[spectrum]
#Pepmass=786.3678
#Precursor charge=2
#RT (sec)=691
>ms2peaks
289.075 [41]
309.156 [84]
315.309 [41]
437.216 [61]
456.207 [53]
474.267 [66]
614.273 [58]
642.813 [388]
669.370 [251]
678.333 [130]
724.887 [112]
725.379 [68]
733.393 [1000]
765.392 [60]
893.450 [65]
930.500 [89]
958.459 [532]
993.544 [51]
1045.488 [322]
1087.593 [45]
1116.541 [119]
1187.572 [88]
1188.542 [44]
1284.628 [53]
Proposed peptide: TDAPAASPEASAQAER, 90%
Modified residues: none
Chemical formula: C63H102N20O27
Monoisotopic mass: 1570.7223 Da
Precursor mass error: -0.8 ppm
Cleavages seen: 6 of 15
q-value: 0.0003
Protein: WD domain G-beta repeat/PBS lyase HEAT-like repeat protein (MXAN_0142, Q1DFZ8)
Protein's organism: Myxococcus xanthus
Neutral mass: 1570.721 Da
Peak annotations: 456.207 is b5 | 614.273 is b7 | 642.813 is y13^2 | 678.333 is y14^2 | 958.459 is y9 | 1045.488 is y10 | 1116.541 is y11 | 1187.572 is y12 | 1284.628 is y13

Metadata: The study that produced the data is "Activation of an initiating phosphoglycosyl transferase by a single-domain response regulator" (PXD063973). Material from Myxococcus xanthus DK 1622 was analysed. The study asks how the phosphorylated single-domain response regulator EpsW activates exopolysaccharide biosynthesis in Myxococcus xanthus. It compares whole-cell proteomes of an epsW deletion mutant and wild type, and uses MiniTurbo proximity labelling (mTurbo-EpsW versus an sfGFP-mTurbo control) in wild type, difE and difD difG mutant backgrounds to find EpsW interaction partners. The sample: strain: DK1622 background; material: cells. Digestion: trypsin. Run on Orbitrap Exploris 480, fragmented with HCD.